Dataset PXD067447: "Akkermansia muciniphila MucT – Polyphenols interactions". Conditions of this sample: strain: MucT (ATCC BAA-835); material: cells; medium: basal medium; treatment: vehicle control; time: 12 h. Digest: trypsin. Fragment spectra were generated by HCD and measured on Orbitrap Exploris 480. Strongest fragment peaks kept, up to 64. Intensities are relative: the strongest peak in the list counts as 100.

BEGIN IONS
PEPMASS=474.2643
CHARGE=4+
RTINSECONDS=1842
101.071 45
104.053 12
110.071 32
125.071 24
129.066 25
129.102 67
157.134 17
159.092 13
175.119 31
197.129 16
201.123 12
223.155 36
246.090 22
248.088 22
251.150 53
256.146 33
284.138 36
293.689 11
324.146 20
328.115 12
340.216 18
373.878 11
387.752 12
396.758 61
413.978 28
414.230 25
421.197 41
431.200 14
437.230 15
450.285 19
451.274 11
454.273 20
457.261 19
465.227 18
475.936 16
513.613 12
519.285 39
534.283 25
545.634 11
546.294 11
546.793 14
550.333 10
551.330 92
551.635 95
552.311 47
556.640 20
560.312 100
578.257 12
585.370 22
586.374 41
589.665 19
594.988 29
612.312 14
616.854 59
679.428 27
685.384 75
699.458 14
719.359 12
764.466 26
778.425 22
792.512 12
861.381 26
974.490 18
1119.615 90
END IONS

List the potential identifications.
GALPWHLPDDLKTFKR - firm, 99%

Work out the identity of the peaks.
m/z 101.071: a(2)
m/z 110.071: H immonium
m/z 129.066: b(2)
m/z 159.092: W immonium
m/z 175.119: y(1)
m/z 223.155: internal HL-CO
m/z 251.150: internal HL
m/z 256.146: internal PW-CO
m/z 284.138: internal PW
m/z 324.146: internal WH
m/z 328.115: internal PDD
m/z 340.216: y(5) 2+
m/z 373.878: y(9) 3+
m/z 387.752: y(6)-H2O 2+
m/z 396.758: y(6) 2+
m/z 413.978: y(13) 4+
m/z 414.230: y(13) 4+ M+1
m/z 421.197: internal PWH
m/z 437.230: internal WHL
m/z 450.285: y(3)
m/z 454.273: y(7) 2+
m/z 457.261: y(11) 3+
m/z 519.285: y(12) 3+
m/z 534.283: internal LPWH
m/z 551.330: y(4)
m/z 551.635: y(13) 3+
m/z 560.312: y(9) 2+
m/z 616.854: y(10) 2+
m/z 679.428: y(5)
m/z 685.384: y(11) 2+
m/z 778.425: y(12) 2+
m/z 792.512: y(6)
m/z 1119.615: y(9)